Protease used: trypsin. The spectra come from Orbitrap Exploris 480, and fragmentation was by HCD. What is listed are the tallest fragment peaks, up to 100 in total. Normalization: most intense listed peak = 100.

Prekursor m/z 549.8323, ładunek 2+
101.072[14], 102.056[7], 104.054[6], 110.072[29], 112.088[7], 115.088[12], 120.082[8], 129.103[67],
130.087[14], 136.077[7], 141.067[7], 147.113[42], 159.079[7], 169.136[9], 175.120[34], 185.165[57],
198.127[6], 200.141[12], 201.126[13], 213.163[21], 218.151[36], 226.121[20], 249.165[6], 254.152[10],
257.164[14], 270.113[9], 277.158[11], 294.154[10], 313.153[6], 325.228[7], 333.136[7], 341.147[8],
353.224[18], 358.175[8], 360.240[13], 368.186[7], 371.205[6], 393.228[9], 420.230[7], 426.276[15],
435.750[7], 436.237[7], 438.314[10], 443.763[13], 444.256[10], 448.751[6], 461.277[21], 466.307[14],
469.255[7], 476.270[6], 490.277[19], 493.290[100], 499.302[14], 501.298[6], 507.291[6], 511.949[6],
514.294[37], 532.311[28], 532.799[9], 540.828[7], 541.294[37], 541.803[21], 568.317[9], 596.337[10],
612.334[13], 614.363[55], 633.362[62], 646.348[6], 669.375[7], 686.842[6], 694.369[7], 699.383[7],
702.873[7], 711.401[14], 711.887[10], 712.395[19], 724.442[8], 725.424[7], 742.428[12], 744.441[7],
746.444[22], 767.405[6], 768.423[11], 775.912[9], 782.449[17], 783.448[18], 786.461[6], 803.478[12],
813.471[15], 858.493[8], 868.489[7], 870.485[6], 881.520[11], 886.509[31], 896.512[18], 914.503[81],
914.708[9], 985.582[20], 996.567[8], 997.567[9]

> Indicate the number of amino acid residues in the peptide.
Number of residues: 12.

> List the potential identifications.
LVT[Dehydrated]GLTASGVAK
ID confidence: 0.90
Could also be: none in contention

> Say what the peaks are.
{"147.113": "y1", "218.151": "y2", "461.277": "y5", "532.311": "y6", "633.362": "y7", "746.444": "y8", "803.478": "y9", "886.509": "y10", "443.763": "y10²⁺", "985.582": "y11", "493.290": "y11²⁺", "213.163": "b2", "353.224": "b4", "466.307": "b5", "725.424": "b8", "782.449": "b9", "881.520": "b10", "129.103": "y1-H2O", "130.087": "y1-NH3", "200.141": "y2-H2O", "201.126": "y2-NH3", "444.256": "y5-NH3", "514.294": "y6-H2O", "393.228": "y9-H2O²⁺", "868.489": "y10-H2O", "185.165": "a2", "325.228": "a4", "438.314": "a5", "540.828": "parent-H2O²⁺", "254.152": "internal T[Dehydrated]GL"}

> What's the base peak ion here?
Assignment for m/z 493.290: y11²⁺, i.e. the last 11 residues (VTGLTASGVAK), charge 2+.

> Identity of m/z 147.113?
Ion: y1. m/z: 147.113. Corresponds to the last residue (K), charge 1+.

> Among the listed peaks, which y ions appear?
y1, y2, y5, y6, y7, y8, y9, y10 and y11.